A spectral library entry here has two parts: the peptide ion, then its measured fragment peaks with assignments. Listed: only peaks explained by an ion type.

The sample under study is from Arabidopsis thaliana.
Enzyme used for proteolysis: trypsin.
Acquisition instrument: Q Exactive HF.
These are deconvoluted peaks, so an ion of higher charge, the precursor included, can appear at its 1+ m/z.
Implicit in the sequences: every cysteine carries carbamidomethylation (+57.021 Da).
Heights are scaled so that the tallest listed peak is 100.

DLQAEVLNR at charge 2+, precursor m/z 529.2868
<pre>
- MZ = 86.0970; int = 100; ann = L/I immonium
- MZ = 201.1233; int = 40; ann = a2
- MZ = 701.3959; int = 28; ann = y6
- MZ = 175.1189; int = 19; ann = y1
- MZ = 101.0713; int = 17; ann = Q immonium
- MZ = 630.3578; int = 14; ann = y5
- MZ = 229.1181; int = 13; ann = b2
- MZ = 84.0449; int = 12; ann = E-H2O immonium
- MZ = 829.4561; int = 11; ann = y7
- MZ = 406.2250; int = 11; ann = y7-H2O^2
- MZ = 501.3149; int = 8; ann = y4
- MZ = 357.1753; int = 6; ann = b3
- MZ = 402.2464; int = 6; ann = y3
- MZ = 87.0559; int = 5; ann = N immonium
- MZ = 289.1609; int = 5; ann = y2
</pre>
Probability correct: 0.99

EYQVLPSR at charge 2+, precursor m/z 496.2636
<pre>
- MZ = 359.2030; int = 100; ann = y3
- MZ = 472.2875; int = 75; ann = y4
- MZ = 571.3549; int = 71; ann = y5
- MZ = 403.1605; int = 69; ann = b3-H2O
- MZ = 86.0968; int = 48; ann = L/I immonium
- MZ = 265.1175; int = 41; ann = a2
- MZ = 101.0711; int = 37; ann = Q immonium
- MZ = 699.4145; int = 33; ann = y6
- MZ = 681.4011; int = 29; ann = y6-H2O
- MZ = 175.1188; int = 23; ann = y1
- MZ = 136.0758; int = 23; ann = Y immonium
- MZ = 275.1029; int = 20; ann = b2-H2O
- MZ = 72.0814; int = 19; ann = V immonium
- MZ = 70.0656; int = 18; ann = P immonium
- MZ = 292.1289; int = 13; ann = YQ internal
- MZ = 421.1693; int = 12; ann = b3
- MZ = 682.3882; int = 12; ann = y6-NH3
- MZ = 84.0450; int = 12; ann = E-H2O immonium
- MZ = 502.2265; int = 9; ann = b4-H2O
- MZ = 342.1752; int = 7; ann = y3-NH3
- MZ = 293.1122; int = 6; ann = b2
- MZ = 228.1341; int = 3; ann = y4-NH3^2
- MZ = 102.0553; int = 3; ann = a1
- MZ = 298.1745; int = 3; ann = LPS internal
</pre>
Probability correct: 0.99

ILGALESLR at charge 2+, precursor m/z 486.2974
<pre>
- MZ = 86.0969; int = 100; ann = L/I immonium
- MZ = 745.4197; int = 66; ann = y7
- MZ = 199.1803; int = 47; ann = a2
- MZ = 227.1752; int = 15; ann = b2
- MZ = 858.5037; int = 14; ann = y8
- MZ = 173.1284; int = 10; ann = SL-CO internal
- MZ = 617.3605; int = 9; ann = y5
- MZ = 504.2788; int = 7; ann = y4
- MZ = 175.1187; int = 7; ann = y1
- MZ = 242.1498; int = 7; ann = LGA internal
- MZ = 201.1235; int = 5; ann = SL internal
- MZ = 284.1960; int = 4; ann = b3
- MZ = 143.1182; int = 4; ann = LG-CO internal
- MZ = 171.1124; int = 4; ann = LG internal
- MZ = 375.2358; int = 4; ann = y3
- MZ = 688.3995; int = 4; ann = y6
- MZ = 101.0712; int = 2; ann = GA-CO internal
- MZ = 355.2372; int = 2; ann = b4
- MZ = 102.0554; int = 2; ann = E immonium
- MZ = 84.0448; int = 2; ann = E-H2O immonium
- MZ = 327.2409; int = 2; ann = a4
- MZ = 183.1137; int = 2; ann = SL-H2O internal
- MZ = 185.1288; int = 1; ann = AL internal
- MZ = 129.0662; int = 1; ann = GA internal
</pre>
Probability correct: 0.99

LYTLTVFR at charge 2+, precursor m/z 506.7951
<pre>
- MZ = 736.4352; int = 100; ann = y6
- MZ = 86.0969; int = 90; ann = L/I immonium
- MZ = 249.1595; int = 76; ann = a2
- MZ = 136.0756; int = 75; ann = Y immonium
- MZ = 522.3035; int = 34; ann = y4
- MZ = 72.0814; int = 31; ann = V immonium
- MZ = 277.1545; int = 27; ann = b2
- MZ = 635.3880; int = 25; ann = y5
- MZ = 881.4858; int = 24; ann = y7-H2O
- MZ = 899.4991; int = 15; ann = y7
- MZ = 120.0810; int = 14; ann = F immonium
- MZ = 175.1188; int = 11; ann = y1
- MZ = 201.1235; int = 9; ann = TV internal
- MZ = 187.1440; int = 8; ann = TL-CO internal
- MZ = 359.7151; int = 8; ann = y6-H2O^2
- MZ = 421.2567; int = 7; ann = y3
- MZ = 360.1920; int = 6; ann = b3-H2O
- MZ = 215.1370; int = 6; ann = TL internal
- MZ = 378.2011; int = 6; ann = b3
- MZ = 322.1855; int = 5; ann = y2
- MZ = 265.1192; int = 5; ann = YT internal
- MZ = 497.7885; int = 4; ann = parent-H2O^2
- MZ = 197.1285; int = 4; ann = TL-H2O internal
- MZ = 173.1287; int = 4; ann = TV-CO internal
- MZ = 718.4204; int = 4; ann = y6-H2O
- MZ = 473.2733; int = 2; ann = b4-H2O
</pre>
Probability correct: 0.99

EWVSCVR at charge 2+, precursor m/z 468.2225
<pre>
- MZ = 521.2499; int = 100; ann = y4
- MZ = 72.0814; int = 100; ann = V immonium
- MZ = 620.3180; int = 73; ann = y5
- MZ = 175.1190; int = 26; ann = y1
- MZ = 298.1178; int = 26; ann = b2-H2O
- MZ = 288.1340; int = 20; ann = a2
- MZ = 434.2179; int = 13; ann = y3
- MZ = 102.0551; int = 10; ann = a1
- MZ = 316.1286; int = 8; ann = b2
- MZ = 84.0450; int = 8; ann = E-H2O immonium
- MZ = 274.1872; int = 7; ann = y2
- MZ = 159.0906; int = 6; ann = W immonium
</pre>
Probability correct: 0.98

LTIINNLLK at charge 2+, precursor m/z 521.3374
<pre>
- MZ = 86.0970; int = 100; ann = L/I immonium
- MZ = 187.1441; int = 71; ann = a2
- MZ = 714.4514; int = 46; ann = y6
- MZ = 827.5364; int = 44; ann = y7
- MZ = 215.1391; int = 36; ann = b2
- MZ = 601.3668; int = 27; ann = y5
- MZ = 928.5844; int = 20; ann = y8
- MZ = 197.1285; int = 12; ann = b2-H2O
- MZ = 310.2118; int = 12; ann = b3-H2O
- MZ = 455.2601; int = 11; ann = IINN internal
- MZ = 342.1767; int = 9; ann = INN internal
- MZ = 147.1130; int = 9; ann = y1
- MZ = 199.1803; int = 8; ann = II-CO internal
- MZ = 129.1024; int = 5; ann = y1-H2O
- MZ = 84.0812; int = 5; ann = K-NH3 immonium
- MZ = 260.1966; int = 5; ann = y2
- MZ = 228.1338; int = 4; ann = IN internal
- MZ = 227.1745; int = 4; ann = II internal
- MZ = 229.0938; int = 3; ann = NN internal
- MZ = 130.0864; int = 3; ann = y1-NH3
- MZ = 74.0609; int = 3; ann = T immonium
- MZ = 373.2795; int = 3; ann = y3
- MZ = 414.2702; int = 3; ann = y7^2
- MZ = 512.3309; int = 2; ann = parent-H2O^2
- MZ = 487.3248; int = 2; ann = y4
- MZ = 341.2197; int = 1; ann = IIN internal
</pre>
Probability correct: 0.99